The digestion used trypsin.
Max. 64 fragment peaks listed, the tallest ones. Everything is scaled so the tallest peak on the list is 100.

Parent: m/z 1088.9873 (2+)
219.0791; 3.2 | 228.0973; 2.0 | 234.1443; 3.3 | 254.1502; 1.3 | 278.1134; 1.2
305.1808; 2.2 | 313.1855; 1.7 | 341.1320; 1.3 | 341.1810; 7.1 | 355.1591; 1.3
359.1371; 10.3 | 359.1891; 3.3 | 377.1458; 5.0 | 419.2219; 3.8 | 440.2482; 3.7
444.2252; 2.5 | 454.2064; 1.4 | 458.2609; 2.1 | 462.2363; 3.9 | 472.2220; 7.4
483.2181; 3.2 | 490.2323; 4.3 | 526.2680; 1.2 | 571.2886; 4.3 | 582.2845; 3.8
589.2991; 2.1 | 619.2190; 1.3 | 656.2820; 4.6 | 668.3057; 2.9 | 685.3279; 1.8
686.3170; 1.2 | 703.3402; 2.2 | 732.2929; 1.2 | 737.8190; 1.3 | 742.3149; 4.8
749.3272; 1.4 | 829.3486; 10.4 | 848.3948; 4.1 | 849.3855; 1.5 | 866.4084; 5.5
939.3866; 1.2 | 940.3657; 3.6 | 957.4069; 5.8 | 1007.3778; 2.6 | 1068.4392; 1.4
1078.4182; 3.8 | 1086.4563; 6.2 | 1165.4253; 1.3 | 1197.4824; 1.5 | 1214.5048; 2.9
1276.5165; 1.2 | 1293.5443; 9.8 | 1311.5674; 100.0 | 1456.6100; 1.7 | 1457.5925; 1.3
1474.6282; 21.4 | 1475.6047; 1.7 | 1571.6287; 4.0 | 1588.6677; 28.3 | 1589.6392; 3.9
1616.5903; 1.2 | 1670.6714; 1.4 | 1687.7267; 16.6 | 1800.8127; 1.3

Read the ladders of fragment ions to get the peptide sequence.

The precursor at m/z 1088.9873 with charge 2+ has a neutral mass of 2175.960 Da.

The y series goes from the C-terminus, and its starting value is water plus a proton (19.018):
y2 234.1443: +215.1265 = a mass that would fit K + S
y3 305.1808: +71.0365 = A
y4 419.2219: +114.0411 = N
y5 582.2845: +163.0626 = Y
y6 742.3149: +160.0304 = C(+57.02)
y7 829.3486: +87.0337 = S
y8 957.4069: +128.0583 = Q
y9 1086.4563: +129.0494 = E
y10 1214.5048: +128.0485 = Q
y11 1311.5674: +97.0626 = P
y12 1474.6282: +163.0608 = Y
y13 1588.6677: +114.0395 = N
y14 1687.7267: +99.0590 = V
y15 1800.8127: +113.0860 = L/I
Intact peptide (MH+) less the final y ion: 376.15 = a stretch of undetermined residues

b series, reading in from the N-terminus, initial value a proton (1.007):
b2 219.0791: +218.0718 = a mass that would fit A + M(+15.99), or M + S
b4 377.1458: +158.0667 = a mass that would fit A + S, or G + T
b5 490.2323: +113.0865 = L/I
b6 589.2991: +99.0668 = V
b7 703.3402: +114.0411 = N
b8 866.4084: +163.0682 = Y

The steps fix [218.0718][158.0667]LVNYPQEQSC(cam)YNA[215.1265], where a mass stands for residues that they leave open. I and L are not distinguished.

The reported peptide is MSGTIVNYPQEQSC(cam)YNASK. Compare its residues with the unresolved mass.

MS weighs 218.073, for the gap of 218.0718.
GT weighs 158.069, for the gap of 158.0667.
SK weighs 215.127, for the gap of 215.1265.
Its calculated mass is 2175.957 Da, and the precursor gives 2175.960.

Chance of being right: 0.99
Peak labels: 234.14: y2, 305.18: y3, 419.22: y4, 582.28: y5, 742.31: y6, 829.35: y7, 957.41: y8, 1086.46: y9, 1214.50: y10, 1311.57: y11, 656.28: y11²⁺, 1474.63: y12, 737.82: y12²⁺, 1588.67: y13, 1687.73: y14, 1800.81: y15, 219.08: b2, 377.15: b4, 490.23: b5, 589.30: b6, 703.34: b7, 866.41: b8, 939.39: y8-H2O, 1068.44: y9-H2O, 1197.48: y10-NH3, 1293.54: y11-H2O, 1456.61: y12-H2O, 1457.59: y12-NH3, 1571.63: y13-NH3, 359.14: b4-H2O, 472.22: b5-H2O, 571.29: b6-H2O, 685.33: b7-H2O, 686.32: b7-NH3, 848.39: b8-H2O, 849.39: b8-NH3, 462.24: a5, 278.11: internal-NY, 355.16: internal-PQE, 359.19: internal-SGTI, 483.22: internal-PQEQ